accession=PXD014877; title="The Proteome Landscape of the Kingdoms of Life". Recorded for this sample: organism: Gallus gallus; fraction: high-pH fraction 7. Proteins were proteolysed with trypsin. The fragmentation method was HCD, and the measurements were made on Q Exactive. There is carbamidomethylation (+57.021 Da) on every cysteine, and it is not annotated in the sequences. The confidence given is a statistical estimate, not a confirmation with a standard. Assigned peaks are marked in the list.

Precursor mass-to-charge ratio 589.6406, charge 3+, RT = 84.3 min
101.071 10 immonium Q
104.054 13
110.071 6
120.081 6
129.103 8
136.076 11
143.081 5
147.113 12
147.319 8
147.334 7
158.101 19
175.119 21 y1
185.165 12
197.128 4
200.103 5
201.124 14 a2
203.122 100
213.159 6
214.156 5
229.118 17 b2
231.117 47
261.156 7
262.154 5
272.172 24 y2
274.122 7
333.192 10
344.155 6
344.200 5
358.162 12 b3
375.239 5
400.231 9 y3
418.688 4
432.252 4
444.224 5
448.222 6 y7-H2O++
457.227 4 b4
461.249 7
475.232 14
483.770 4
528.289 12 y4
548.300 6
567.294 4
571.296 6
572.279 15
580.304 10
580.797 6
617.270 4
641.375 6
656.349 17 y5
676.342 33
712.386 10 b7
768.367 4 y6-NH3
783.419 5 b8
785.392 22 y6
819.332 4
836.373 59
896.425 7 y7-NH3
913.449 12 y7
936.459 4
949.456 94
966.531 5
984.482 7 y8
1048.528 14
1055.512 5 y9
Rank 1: VEEVLAAAAQEQQQPR
How sure: near certain
Elemental formula: C74H123N23O27
Precursor mass error: +2.3 ppm
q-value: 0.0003
Protein: Ribosome biogenesis regulatory protein (RRS1, A0A8V0XK68)
Location: 6-21
Species: Gallus gallus
Order not shown by the fragments: V1-E2, L5-A7